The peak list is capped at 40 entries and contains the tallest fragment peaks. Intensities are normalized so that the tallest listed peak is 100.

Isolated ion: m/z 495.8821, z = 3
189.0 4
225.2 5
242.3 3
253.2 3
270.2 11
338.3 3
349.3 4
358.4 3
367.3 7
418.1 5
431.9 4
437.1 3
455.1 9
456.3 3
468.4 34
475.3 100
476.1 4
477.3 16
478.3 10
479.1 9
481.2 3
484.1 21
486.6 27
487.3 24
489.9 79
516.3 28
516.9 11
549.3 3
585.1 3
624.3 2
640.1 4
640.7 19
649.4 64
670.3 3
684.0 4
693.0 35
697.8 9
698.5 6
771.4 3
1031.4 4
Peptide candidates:
  TSEHPYFM[+15.9949]QSDK, confident
Mods: oxidation on M8; Formula: C64H92N16O23S; Mass error: +0.2 ppm; Backbone bonds with an ion: 8 of 11; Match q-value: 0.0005; From protein: DUF3160 domain-containing protein (SAMN02745229_03167, A0A1M6BJ46); Species: Butyrivibrio fibrisolvens
Peak labels: 477.3 (y(4)), 624.3 (y(5)), 771.4 (y(6)), 1031.4 (y(8)), 516.3 (y(8)²⁺), 585.1 (y(9)²⁺), 649.4 (y(10)²⁺), 693.0 (y(11)²⁺), 189.0 (b(2)), 455.1 (b(4)), 358.4 (b(6)²⁺), 431.9 (b(7)²⁺), 670.3 (b(11)²⁺), 684.0 (y(11)-H2O²⁺), 437.1 (b(4)-H2O), 640.7 (y(10)-H2O²⁺ or y(10)-NH3²⁺), 489.9 (precursor-H2O³⁺), 456.3 (b(4) M+1)

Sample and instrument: Synthetic consortia of gut-derived bacteria were grown as single cultures, pairwise cultures and four-member communities in YCFA medium with wheat straw fiber or fructose as the carbon source. Proteomes of cell pellets and supernatants were profiled to test how community partners, versus carbon source, shape each species' protein abundance and functional overlap. Sample conditions: medium: YCFA medium. The protease here was trypsin. Fragmentation technique: CID. Fragment m/z values are accurate only to about 0.5.